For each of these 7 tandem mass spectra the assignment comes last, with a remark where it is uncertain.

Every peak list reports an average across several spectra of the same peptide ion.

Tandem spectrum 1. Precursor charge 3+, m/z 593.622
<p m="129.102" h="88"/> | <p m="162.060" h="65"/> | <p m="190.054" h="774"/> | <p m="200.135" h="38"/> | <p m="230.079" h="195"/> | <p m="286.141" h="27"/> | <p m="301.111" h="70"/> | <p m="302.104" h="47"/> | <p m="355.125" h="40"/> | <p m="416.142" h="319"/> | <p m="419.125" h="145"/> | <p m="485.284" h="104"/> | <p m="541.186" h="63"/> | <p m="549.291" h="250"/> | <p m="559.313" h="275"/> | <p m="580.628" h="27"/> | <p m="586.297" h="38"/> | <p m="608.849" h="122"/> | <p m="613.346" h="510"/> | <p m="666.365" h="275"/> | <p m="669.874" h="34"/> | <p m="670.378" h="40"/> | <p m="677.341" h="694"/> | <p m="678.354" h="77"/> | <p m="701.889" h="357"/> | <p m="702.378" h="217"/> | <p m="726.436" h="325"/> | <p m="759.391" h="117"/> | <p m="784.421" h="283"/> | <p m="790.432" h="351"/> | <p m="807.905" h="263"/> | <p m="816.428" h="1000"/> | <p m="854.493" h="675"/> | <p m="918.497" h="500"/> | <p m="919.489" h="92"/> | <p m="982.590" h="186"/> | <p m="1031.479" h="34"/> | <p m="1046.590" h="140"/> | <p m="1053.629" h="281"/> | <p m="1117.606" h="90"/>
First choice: MNDADVSKQIQQM(+15.99)VR (75%); M(+15.99)NDADVSKQIQQMVR (15%)
Fragment matches (first sequence): [(286.141, "internal-ADV"), (302.104, "internal-DAD"), (416.142, "internal-NDAD"), (485.284, "y4-CH4SO"), (549.291, "y4"), (613.346, "y5-CH4SO"), (677.341, "y5"), (678.354, "y5 M+1"), (726.436, "y6-CH4SO"), (790.432, "y6"), (854.493, "y7-CH4SO"), (918.497, "y7"), (919.489, "y7 M+1"), (982.590, "y8-CH4SO"), (1046.590, "y8")]

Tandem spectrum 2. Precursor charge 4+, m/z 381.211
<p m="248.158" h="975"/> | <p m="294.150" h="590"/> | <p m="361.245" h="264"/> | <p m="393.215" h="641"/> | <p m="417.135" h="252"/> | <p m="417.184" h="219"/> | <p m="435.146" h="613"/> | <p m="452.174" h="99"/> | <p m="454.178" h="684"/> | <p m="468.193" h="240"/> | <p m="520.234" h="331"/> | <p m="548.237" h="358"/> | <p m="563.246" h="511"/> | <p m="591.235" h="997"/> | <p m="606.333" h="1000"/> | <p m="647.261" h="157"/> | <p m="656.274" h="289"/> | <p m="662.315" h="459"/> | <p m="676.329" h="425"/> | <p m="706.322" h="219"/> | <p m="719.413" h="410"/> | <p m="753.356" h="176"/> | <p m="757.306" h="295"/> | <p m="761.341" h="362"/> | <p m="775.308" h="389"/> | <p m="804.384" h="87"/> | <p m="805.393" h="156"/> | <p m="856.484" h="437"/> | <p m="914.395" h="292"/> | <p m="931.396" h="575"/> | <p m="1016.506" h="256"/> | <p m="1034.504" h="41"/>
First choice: LVGVHC(+57.02)HLGSTITK (90%)
Order not shown by the fragments: L1-H5, G9-T11, T13-K14
Fragment matches: [(248.158, "y2"), (294.150, "internal-GVH"), (361.245, "y3"), (393.215, "internal-VGVH"), (435.146, "internal-HC(+57.02)H"), (454.178, "internal-GVHC(+57.02)"), (468.193, "internal-C(+57.02)HLG"), (548.237, "internal-HC(+57.02)HL"), (606.333, "y6"), (719.413, "y7"), (856.484, "y8"), (1016.506, "y9")]

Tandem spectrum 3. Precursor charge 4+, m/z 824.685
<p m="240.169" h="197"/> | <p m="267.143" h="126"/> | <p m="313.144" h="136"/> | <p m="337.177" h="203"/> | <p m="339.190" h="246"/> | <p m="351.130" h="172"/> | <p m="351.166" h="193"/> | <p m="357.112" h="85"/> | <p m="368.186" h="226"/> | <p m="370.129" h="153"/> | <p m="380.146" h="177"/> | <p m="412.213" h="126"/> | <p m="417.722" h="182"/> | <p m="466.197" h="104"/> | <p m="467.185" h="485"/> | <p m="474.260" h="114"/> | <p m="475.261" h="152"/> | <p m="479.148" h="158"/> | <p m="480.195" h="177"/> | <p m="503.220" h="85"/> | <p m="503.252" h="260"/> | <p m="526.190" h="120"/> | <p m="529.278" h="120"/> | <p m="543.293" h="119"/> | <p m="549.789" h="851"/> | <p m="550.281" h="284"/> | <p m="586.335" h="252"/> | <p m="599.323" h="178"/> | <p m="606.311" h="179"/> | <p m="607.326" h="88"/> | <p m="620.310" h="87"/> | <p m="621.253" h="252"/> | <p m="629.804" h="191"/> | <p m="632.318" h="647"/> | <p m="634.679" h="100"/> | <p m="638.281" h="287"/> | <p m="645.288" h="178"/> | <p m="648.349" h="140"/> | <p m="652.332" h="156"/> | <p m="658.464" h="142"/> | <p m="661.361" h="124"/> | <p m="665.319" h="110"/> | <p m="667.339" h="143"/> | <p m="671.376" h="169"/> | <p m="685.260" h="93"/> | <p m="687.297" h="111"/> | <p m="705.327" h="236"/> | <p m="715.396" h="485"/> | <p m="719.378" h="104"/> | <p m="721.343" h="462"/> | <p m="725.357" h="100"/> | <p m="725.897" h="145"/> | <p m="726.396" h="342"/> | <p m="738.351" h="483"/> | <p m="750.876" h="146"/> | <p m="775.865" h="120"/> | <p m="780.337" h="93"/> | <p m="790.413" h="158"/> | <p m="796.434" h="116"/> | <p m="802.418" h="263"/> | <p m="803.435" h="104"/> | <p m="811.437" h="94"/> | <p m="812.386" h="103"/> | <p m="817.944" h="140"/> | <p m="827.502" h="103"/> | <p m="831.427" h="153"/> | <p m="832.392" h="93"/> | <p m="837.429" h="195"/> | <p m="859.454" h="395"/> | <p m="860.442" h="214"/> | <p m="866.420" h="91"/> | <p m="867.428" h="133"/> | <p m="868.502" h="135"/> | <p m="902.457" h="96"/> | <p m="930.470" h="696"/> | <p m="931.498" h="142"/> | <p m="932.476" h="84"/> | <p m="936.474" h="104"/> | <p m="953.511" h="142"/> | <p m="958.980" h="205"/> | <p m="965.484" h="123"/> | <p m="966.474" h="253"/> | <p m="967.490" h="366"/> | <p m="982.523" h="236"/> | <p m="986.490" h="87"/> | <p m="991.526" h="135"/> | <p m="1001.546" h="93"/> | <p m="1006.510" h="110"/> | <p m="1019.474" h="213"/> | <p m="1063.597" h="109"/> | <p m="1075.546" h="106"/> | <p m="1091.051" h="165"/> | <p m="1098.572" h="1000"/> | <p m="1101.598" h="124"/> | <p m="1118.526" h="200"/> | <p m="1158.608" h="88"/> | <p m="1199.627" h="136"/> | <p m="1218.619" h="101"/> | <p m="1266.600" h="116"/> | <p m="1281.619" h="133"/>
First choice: PNANPLNLFPQGVPSGGANPGVVPAAGSGALDALR (90%)
Order not shown by the fragments: P1-L6, L8-V13, P14-N19, P20-V22, G29-L31, D32-R35
Fragment matches: [(368.186, "internal-NPGV"), (380.146, "b4-NH3"), (474.260, "y4"), (549.789, "y12++"), (550.281, "y12++ M+1"), (599.323, "y13++"), (607.326, "b6"), (715.396, "y7"), (721.343, "b7"), (725.897, "y16++"), (802.418, "y8"), (859.454, "y9"), (866.420, "y20-H2O++"), (930.470, "y10"), (958.980, "y22-NH3++"), (967.490, "y22++"), (1001.546, "y11"), (1098.572, "y12")]

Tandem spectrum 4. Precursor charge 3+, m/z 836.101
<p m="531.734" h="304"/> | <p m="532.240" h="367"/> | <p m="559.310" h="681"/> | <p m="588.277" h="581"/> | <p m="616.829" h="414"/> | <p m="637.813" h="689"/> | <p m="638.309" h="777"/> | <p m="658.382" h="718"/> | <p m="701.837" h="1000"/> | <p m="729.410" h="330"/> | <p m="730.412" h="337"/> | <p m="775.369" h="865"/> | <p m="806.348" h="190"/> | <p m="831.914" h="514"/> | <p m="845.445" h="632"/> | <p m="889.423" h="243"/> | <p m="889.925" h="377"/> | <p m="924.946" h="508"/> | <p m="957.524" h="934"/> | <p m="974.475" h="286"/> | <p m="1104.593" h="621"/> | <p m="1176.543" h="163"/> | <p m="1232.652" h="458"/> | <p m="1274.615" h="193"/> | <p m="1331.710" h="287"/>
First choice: LHHTMADAQGLVQFLDAVAELAR (90%)
Order not shown by the fragments: L1-D7, A8-G10, A19-R23
Fragment matches: [(531.734, "b10++"), (532.240, "b10++ M+1"), (559.310, "y5"), (588.277, "b11++"), (616.829, "y11++"), (637.813, "b12++"), (638.309, "b12++ M+1"), (658.382, "y6"), (701.837, "b13++"), (729.410, "y7"), (775.369, "b14++"), (806.348, "b7"), (831.914, "b15++"), (889.423, "b16++"), (889.925, "b16++ M+1"), (924.946, "b17++"), (957.524, "y9"), (974.475, "b18++"), (1104.593, "y10"), (1232.652, "y11"), (1274.615, "b12"), (1331.710, "y12")]

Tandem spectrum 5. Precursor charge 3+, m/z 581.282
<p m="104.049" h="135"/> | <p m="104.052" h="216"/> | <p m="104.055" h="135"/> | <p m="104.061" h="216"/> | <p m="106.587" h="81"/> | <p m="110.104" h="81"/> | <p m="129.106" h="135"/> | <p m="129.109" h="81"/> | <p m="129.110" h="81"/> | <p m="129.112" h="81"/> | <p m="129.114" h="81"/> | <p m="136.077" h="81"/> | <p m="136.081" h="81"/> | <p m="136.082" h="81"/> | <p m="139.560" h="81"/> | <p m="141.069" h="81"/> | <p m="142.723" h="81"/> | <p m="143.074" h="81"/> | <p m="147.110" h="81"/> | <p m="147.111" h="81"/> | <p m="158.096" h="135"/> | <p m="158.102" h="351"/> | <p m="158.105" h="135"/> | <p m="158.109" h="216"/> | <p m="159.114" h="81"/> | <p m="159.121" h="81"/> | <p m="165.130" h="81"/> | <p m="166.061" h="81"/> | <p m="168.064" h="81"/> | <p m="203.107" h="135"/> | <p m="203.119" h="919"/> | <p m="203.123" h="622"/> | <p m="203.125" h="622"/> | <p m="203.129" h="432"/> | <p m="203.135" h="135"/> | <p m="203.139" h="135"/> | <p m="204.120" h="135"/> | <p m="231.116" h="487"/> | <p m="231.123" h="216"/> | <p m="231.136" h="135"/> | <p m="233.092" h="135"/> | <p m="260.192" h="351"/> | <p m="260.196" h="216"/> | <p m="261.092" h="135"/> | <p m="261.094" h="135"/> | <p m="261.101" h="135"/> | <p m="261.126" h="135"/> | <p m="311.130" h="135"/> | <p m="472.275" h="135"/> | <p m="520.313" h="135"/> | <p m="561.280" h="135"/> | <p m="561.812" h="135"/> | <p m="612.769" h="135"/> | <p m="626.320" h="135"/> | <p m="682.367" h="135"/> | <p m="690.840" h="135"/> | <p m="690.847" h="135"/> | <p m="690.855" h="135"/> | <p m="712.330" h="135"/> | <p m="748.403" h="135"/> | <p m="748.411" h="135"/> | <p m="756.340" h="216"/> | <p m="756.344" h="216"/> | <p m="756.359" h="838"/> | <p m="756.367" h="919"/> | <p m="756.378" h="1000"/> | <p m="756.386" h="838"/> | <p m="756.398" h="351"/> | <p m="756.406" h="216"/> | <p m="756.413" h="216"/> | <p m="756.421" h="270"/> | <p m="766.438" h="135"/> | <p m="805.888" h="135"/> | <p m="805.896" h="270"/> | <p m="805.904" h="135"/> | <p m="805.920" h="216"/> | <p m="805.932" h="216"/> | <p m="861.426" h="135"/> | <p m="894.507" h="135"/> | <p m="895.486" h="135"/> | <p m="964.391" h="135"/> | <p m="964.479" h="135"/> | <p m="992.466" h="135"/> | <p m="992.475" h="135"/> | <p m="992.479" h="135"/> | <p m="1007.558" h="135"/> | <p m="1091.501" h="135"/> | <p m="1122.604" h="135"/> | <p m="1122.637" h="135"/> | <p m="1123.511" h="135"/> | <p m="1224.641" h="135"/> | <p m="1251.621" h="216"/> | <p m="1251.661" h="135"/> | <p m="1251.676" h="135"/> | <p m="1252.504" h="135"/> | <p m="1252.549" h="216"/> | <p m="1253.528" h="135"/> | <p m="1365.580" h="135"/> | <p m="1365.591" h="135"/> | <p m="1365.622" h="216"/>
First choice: MVMEEDLSRMPYLK (99%)
Order not shown by the fragments: S8-R9, P11-Y12
Fragment matches: [(104.052, "Imm-M"), (129.106, "y1-H2O"), (129.114, "Imm-R"), (136.077, "Imm-Y"), (147.111, "y1"), (203.123, "a2"), (231.116, "b2"), (260.196, "y2"), (520.313, "y4"), (561.812, "y9++"), (626.320, "y10++"), (690.847, "y11++"), (756.367, "y12++"), (805.896, "y13++"), (894.507, "y7"), (1007.558, "y8"), (1091.501, "b9"), (1122.604, "y9"), (1251.621, "y10")]

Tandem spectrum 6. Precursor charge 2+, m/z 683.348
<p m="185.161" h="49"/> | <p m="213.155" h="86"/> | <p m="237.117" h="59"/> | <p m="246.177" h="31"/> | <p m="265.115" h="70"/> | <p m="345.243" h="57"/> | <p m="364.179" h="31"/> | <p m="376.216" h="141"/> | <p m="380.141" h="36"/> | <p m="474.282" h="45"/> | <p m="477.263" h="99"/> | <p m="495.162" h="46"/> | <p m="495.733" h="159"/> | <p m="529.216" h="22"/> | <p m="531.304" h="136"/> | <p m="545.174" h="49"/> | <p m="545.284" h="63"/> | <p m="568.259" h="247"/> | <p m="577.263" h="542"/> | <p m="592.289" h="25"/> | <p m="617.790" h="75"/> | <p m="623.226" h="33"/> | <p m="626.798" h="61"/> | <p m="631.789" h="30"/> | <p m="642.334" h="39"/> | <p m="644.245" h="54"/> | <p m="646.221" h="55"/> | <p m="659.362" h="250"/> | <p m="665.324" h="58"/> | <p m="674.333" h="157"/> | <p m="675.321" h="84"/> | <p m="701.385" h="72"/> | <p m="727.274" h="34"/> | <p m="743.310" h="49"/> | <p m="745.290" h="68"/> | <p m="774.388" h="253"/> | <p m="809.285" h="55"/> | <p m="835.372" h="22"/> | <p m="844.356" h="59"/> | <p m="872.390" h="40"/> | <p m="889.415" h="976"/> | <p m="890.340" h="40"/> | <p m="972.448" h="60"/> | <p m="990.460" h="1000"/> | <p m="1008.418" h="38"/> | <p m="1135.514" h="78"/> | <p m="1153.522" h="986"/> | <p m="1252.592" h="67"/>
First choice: LVYTN(+0.98)DQGEVVK (99%)
Order not shown by the fragments: V11-K12
Fragment matches: [(185.161, "a2"), (213.155, "b2"), (237.117, "internal-YT-CO"), (246.177, "y2"), (265.115, "internal-YT"), (345.243, "y3"), (364.179, "internal-VYT"), (376.216, "b3"), (380.141, "internal-YTN(+0.98)"), (474.282, "y4"), (477.263, "b4"), (495.162, "internal-YTN(+0.98)D"), (495.733, "y9++"), (531.304, "y5"), (568.259, "y10-H2O++"), (577.263, "y10++"), (592.289, "b5"), (617.790, "y11-H2O++"), (626.798, "y11++"), (642.334, "y6-NH3"), (659.362, "y6"), (674.333, "prec-H2O++"), (774.388, "y7"), (835.372, "b7"), (872.390, "y8-NH3"), (889.415, "y8"), (972.448, "y9-H2O"), (990.460, "y9"), (1135.514, "y10-H2O"), (1153.522, "y10"), (1252.592, "y11")]

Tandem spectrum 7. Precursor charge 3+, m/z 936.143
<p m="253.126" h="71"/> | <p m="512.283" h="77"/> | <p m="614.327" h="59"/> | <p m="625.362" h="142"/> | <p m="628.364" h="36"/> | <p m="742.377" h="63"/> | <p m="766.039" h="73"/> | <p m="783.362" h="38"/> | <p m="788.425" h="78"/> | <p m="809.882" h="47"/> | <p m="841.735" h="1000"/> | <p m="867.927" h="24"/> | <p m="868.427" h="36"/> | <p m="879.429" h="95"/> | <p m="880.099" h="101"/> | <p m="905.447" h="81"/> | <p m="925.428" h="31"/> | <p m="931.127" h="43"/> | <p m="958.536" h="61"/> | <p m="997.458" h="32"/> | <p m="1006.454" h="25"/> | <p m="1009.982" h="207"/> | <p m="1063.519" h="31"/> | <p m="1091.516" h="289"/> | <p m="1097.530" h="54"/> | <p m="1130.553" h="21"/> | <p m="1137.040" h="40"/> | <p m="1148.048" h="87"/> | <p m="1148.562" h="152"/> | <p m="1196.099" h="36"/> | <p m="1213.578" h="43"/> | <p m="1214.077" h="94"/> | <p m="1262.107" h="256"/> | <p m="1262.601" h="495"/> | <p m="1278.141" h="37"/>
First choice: LGIPMIYGIDAVHGHNNVYGATIFPH (90%)
Order not shown by the fragments: L1-G2, G8-I9, D10-V18, G20-A21, T22-F24, P25-H26
Fragment matches: [(253.126, "y2"), (512.283, "b5"), (614.327, "y5"), (625.362, "b6"), (742.377, "y7"), (788.425, "b7"), (841.735, "y23+++"), (879.429, "y24+++"), (905.447, "y8"), (958.536, "b9"), (1009.982, "y19++"), (1091.516, "y20++"), (1148.048, "y21++"), (1148.562, "y21++ M+1"), (1213.578, "y22++"), (1214.077, "y22++ M+1"), (1262.107, "y23++"), (1262.601, "y23++ M+1")]

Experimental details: The biological material was derived from Zea mays. The spectra were recorded with CID fragmentation.